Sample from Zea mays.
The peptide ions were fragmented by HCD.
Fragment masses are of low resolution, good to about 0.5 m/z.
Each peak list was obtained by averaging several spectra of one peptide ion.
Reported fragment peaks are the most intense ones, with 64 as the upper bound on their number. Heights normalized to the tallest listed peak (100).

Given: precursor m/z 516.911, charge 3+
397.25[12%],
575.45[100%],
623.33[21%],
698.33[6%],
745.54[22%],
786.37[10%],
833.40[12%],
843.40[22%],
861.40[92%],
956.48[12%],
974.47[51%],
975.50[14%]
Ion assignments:
575.45,y5
745.54,y7 +GL
397.25,b4
861.40,b8
974.47,b9 +L
623.33,b6-H2O
786.37,b7-H2O
843.40,b8-H2O
956.48,b9-H2O
833.40,a8
975.50,b9 isotope
Best hit: SDGHEDYGLLVSEK (strong)
Mods: none; Molecular formula: C66H101N17O26; Explained intensity: 98%; Backbone bonds with an ion: 4 of 13; Order not shown by the fragments: S1-H4, E5-Y7, L10-K14